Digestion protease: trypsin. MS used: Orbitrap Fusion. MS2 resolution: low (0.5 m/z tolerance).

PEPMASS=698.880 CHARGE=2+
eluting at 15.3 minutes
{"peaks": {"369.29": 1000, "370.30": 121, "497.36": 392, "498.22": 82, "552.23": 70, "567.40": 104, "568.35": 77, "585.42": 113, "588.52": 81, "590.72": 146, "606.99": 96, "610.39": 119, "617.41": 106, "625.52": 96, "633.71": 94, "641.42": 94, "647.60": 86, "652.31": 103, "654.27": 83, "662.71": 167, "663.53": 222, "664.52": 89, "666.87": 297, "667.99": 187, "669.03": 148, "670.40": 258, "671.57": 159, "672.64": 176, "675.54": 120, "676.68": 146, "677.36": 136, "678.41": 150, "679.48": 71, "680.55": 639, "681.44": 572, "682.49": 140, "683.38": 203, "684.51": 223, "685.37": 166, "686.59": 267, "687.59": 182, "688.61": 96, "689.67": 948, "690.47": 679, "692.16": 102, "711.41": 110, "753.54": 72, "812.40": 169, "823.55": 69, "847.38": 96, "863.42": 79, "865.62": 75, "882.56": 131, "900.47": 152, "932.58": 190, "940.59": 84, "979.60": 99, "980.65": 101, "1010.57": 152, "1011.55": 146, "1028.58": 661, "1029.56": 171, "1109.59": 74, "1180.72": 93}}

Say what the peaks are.
369.29 -> y3, 370.30 -> y3 13C, 497.36 -> y4, 498.22 -> y4 13C, 567.40 -> b6-H2O, 585.42 -> b6, 606.99 -> y11^2, 610.39 -> y5, 689.67 -> precursor-H2O^2, 711.41 -> y6, 812.40 -> y7, 882.56 -> b9-H2O, 900.47 -> b9, 940.59 -> y8, 1010.57 -> b10-H2O, 1028.58 -> b10, 1029.56 -> b10 13C

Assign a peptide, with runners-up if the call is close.
LAASNQTTIQPPR, 0.99

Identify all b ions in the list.
b6, b9 and b10.